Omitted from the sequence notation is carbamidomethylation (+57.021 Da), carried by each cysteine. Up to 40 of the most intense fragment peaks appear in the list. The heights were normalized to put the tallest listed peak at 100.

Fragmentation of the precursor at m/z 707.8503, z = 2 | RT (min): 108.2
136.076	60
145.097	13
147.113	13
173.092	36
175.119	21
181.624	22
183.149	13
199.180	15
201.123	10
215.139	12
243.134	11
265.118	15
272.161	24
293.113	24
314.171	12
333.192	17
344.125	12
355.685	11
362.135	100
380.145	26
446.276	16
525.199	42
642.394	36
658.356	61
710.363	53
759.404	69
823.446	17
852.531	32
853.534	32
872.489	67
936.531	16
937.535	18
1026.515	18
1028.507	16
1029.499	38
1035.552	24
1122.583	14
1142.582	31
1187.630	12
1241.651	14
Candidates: {"[+27.9949]-TYSYLTPDLWK": "80%", "T[+27.9949]YSYLTPDLWK": "10%"}
The fragments leave the site open.
Interpreted peaks, taking the likeliest candidate:
136.08,imm. Y
147.11,y1
215.14,int. LT
265.12,a2
293.11,b2
333.19,y2
362.14,b3-H2O
380.15,b3
446.28,y3
525.20,b4-H2O
658.36,y5
759.40,y6
872.49,y7
1035.55,y8
1122.58,y9

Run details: Organism of origin: Cricetulus griseus. Experimental condition: strain: CHO-K1GS (non-antibody producing); material: cell pellet; medium: CD FortiCHO with 4 mM L-glutamine; treatment: cycloheximide before harvest; dose: 100 µg/ml for 5 min; time: 96 h (exponential phase). Cleavage enzyme: trypsin. Acquisition details: instrument Orbitrap Eclipse, fragmentation HCD.